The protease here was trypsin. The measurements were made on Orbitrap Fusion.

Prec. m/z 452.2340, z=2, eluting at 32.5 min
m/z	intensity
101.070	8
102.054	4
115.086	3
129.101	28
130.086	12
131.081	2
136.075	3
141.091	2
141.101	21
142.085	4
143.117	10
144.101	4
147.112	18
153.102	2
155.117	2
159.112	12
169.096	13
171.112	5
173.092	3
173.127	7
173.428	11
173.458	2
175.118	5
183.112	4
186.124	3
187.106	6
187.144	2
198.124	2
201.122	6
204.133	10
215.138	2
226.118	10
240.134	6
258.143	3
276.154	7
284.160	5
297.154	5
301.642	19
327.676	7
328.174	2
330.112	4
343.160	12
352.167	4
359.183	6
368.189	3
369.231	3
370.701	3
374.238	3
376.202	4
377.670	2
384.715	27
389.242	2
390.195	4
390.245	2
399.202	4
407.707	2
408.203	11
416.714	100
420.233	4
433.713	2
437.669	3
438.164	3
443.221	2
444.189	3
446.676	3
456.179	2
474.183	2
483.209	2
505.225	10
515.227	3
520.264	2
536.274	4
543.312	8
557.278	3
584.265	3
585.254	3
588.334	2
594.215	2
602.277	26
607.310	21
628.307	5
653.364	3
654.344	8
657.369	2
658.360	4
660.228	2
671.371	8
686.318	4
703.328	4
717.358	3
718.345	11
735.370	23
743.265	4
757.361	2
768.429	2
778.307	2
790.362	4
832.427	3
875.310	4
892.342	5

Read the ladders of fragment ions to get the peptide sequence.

In neutral form, the 2+ precursor at m/z 452.2340 has a mass of 902.453 Da.

Reading the y ions from the C-terminus, with water plus a proton (19.018) as the start:
y1 147.112: +128.094 = K
y2 276.154: +129.042 = E
y3 389.242: +113.088 = L/I
y4 536.274: +147.032 = M(+15.99)
y5 607.310: +71.036 = A
y6 735.370: +128.060 = Q
y7 832.427: +97.057 = P
MH+ - last y ion: 71.03 = A

b series (read from the N-terminus; start 1.007, a proton):
b2 169.096: +168.089 = possibly A + P
b3 297.154: +128.058 = Q
b4 368.189: +71.035 = A
b5 515.227: +147.038 = M(+15.99)
b6 628.307: +113.080 = L/I
b7 757.361: +129.054 = E
Gap between the last b ion and the whole peptide (MH+, less water): 128.09 = K

Result: APQAM[Oxidation]IEK, 902.453 Da (calculated). The steps do not tell L from I, so the letters chosen there are not shown by the ladders.

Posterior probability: 0.99
Peak labels: y1 = 147.112 | y2 = 276.154 | y3 = 389.242 | y4 = 536.274 | y5 = 607.310 | y6 = 735.370 | y7 = 832.427 | y7^2 = 416.714 | b2 = 169.096 | b3 = 297.154 | b4 = 368.189 | b5 = 515.227 | b6 = 628.307 | b7 = 757.361 | y1-H2O = 129.101 | y1-NH3 = 130.086 | y2-H2O = 258.143 | y5-CH4SO = 543.312 | y6-CH4SO = 671.371 | y6-H2O = 717.358 | y6-NH3 = 718.345 | y6-H2O^2 = 359.183 | y7-CH4SO^2 = 384.715 | y7-H2O^2 = 407.707 | y7-NH3^2 = 408.203 | a2 = 141.101 | p-CH4SO^2 = 420.233 | p-H2O^2 = 443.221 | internal PQ-CO = 198.124 | internal PQ = 226.118 | internal PQAM[Oxidation] = 444.189 | internal PQAM[Oxidation]IE = 686.318 | imm. Q = 101.070 | imm. E = 102.054